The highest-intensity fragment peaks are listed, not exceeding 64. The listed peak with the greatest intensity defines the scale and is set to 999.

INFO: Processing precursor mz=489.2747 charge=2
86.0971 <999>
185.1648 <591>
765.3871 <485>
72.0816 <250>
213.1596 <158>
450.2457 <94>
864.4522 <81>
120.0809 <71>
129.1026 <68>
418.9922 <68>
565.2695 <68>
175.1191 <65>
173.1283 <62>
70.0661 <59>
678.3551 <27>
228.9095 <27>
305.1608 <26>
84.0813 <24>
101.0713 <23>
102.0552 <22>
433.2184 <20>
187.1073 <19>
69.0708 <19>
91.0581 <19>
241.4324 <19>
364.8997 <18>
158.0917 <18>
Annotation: 86.0971 is immonium L/I, 185.1648 is a(2), 765.3871 is y(6), 72.0816 is immonium V, 213.1596 is b(2), 450.2457 is y(3), 864.4522 is y(7), 120.0809 is immonium F, 565.2695 is y(4), 175.1191 is y(1), 678.3551 is y(5), 305.1608 is y(2)-NH3, 101.0713 is immonium Q, 433.2184 is y(3)-NH3, 187.1073 is VS internal, 158.0917 is y(1)-NH3
Leading candidate: IVSLDQFR
Estimated confidence: high
PTMs: none; Matched intensity: 88%; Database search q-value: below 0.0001; Protein match: Adapter for ClpXP proteolysis of tmRNA-tagged proteins SspB (sspB, A0A0H3C8F2); Species: Caulobacter vibrioides; Precursor neutral mass: 976.535 Da

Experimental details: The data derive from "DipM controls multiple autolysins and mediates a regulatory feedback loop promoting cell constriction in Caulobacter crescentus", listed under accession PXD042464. The sample derives from Caulobacter vibrioides. The proteins underwent trypsin digestion. These are HCD spectra acquired on Q Exactive Plus.